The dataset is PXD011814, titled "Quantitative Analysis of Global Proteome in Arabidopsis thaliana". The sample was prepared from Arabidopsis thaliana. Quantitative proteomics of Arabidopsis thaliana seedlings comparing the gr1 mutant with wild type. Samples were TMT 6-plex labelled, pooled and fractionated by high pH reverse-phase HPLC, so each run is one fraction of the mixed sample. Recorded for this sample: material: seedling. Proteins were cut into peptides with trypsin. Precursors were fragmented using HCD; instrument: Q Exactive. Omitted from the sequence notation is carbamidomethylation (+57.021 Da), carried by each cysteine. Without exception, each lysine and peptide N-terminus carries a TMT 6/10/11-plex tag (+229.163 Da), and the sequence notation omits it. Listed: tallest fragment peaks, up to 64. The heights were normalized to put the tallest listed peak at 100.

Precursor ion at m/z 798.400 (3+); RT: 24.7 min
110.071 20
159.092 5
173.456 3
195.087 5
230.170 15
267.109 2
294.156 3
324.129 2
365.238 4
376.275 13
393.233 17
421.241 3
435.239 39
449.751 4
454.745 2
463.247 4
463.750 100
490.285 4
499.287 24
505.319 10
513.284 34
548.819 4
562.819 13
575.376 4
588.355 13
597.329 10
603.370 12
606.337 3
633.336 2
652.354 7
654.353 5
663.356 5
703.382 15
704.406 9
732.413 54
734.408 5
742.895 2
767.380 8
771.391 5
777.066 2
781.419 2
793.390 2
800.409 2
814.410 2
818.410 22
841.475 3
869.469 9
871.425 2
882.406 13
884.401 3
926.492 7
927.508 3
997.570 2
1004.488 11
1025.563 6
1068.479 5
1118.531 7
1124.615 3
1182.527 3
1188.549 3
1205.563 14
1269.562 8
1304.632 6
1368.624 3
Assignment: YPIEHGVVSNWDDM(ox)EK
Confidence: 99%
Modifications: oxidation on M14; Calculated mass: 2392.1775 Da; Matched intensity: 87%; Bond coverage: 15 of 15; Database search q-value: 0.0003
Assigned peaks: 110.071 imm(H), 159.092 imm(W), 195.087 internal HG, 230.170 whole tag, 267.109 internal EH, 294.156 internal HGV, 324.129 internal EHG, 365.238 a1, 376.275 y1, 393.233 b1, 435.239 b5²⁺, 454.745 b6-H2O²⁺, 463.750 b6²⁺, 490.285 b2, 505.319 y2, 513.284 b7²⁺, 562.819 b8²⁺, 575.376 a3, 588.355 y3-CH4SO, 597.329 b9-H2O²⁺, 603.370 b3, 606.337 b9²⁺, 633.336 internal PIEHGV, 652.354 y3, 654.353 b10-H2O²⁺, 663.356 b10²⁺, 703.382 y4-CH4SO, 732.413 b4, 767.380 y4, 777.066 precursor-CH4SO³⁺, 818.410 y5-CH4SO, 841.475 a5, 869.469 b5, 871.425 b13²⁺, 882.406 y5, 926.492 b6, 997.570 a7, 1004.488 y6-CH4SO, 1025.563 b7, 1068.479 y6, 1118.531 y7-CH4SO, 1182.527 y7, 1205.563 y8-CH4SO, 1269.562 y8, 1304.632 y9-CH4SO, 1368.624 y9